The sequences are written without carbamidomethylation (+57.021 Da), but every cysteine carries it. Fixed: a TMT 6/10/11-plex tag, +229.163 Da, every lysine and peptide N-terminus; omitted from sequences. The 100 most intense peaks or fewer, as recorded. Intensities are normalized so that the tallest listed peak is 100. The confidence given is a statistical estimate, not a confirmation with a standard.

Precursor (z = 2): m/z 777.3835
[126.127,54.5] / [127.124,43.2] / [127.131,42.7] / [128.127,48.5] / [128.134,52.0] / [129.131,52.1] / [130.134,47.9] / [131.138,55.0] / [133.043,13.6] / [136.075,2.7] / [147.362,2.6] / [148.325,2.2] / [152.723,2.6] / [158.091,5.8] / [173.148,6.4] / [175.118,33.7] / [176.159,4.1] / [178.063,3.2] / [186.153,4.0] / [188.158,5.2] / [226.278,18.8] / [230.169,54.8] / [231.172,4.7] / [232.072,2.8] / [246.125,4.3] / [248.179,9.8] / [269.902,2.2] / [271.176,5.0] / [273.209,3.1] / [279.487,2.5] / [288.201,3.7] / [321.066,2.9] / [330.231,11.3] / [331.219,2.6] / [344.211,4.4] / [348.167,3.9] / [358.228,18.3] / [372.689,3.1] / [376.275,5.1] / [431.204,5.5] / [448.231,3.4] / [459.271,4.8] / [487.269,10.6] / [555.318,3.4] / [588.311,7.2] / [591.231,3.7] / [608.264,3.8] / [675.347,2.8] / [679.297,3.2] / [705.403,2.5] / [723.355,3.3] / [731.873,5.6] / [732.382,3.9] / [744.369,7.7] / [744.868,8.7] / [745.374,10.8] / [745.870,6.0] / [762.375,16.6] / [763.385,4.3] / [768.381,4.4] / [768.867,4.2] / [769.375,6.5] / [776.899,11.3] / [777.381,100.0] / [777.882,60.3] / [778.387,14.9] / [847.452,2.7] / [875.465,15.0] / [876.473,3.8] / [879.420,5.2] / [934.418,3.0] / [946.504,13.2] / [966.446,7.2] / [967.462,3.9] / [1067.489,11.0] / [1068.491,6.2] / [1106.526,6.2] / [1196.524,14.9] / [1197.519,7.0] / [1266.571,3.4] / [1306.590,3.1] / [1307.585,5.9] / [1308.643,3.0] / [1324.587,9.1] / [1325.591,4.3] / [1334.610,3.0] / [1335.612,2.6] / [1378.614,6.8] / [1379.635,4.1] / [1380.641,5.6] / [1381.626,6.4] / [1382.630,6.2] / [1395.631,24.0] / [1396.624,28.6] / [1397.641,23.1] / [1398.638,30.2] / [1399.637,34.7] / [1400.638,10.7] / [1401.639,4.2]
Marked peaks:
126.127: reporter ion
127.124: reporter ion
127.131: reporter ion
128.127: reporter ion
128.134: reporter ion
129.131: reporter ion
130.134: reporter ion
131.138: reporter ion
133.043: imm. C(cam)
158.091: y1-NH3
175.118: y1
230.169: whole tag
231.172: whole tag iso1
271.176: y2-NH3
288.201: y2
330.231: a1
358.228: b1
431.204: y3-NH3
448.231: y3
459.271: a2
487.269: b2
588.311: b3
591.231: y4-NH3
608.264: y4
675.347: b4
679.297: y5
744.369: b5-H2O
762.375: b5
763.385: b5 iso1
768.381: prec-H2O 2+
768.867: prec-NH3 2+
769.375: prec-NH3 2+ iso1
777.381: prec 2+
777.882: prec 2+ iso1
778.387: prec 2+ iso2
875.465: b6
876.473: b6 iso1
879.420: y7
946.504: b7
966.446: y8
1067.489: y9
1068.491: y9 iso1
1106.526: b8
1196.524: y10
1197.519: y10 iso1
1266.571: b9
1379.635: b10
1380.641: b10 iso1
Possible peptides:
- QETSSLACCLR [99%]
Elemental formula: C59[13C]4H109N18[15N]O22S2 | Share of listed intensity explained: 71% | Backbone bonds with an ion: 10 of 10 | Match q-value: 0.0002 | From protein: Brefeldin A-inhibited guanine nucleotide-exchange protein 2 (ARFGEF2, Q9Y6D5) | Residues: 1654-1664 | Neutral mass: 1552.752 Da | Residues whose order the peaks leave open: none

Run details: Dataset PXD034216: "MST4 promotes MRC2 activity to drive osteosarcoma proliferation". The sample analysed here came from Homo sapiens. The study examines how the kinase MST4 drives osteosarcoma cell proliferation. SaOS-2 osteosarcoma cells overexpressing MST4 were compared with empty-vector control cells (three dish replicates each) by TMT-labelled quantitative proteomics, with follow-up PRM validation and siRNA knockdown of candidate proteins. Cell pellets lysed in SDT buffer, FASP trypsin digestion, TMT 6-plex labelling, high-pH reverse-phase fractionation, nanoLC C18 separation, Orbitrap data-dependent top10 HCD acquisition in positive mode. Conditions of this sample: strain: SaOS-2; material: osteosarcoma cells; tmt mix: MST4 overexpression and empty vector control, three replicates each. Enzyme used for proteolysis: trypsin. Fragmentation: HCD; instrument: Orbitrap Fusion.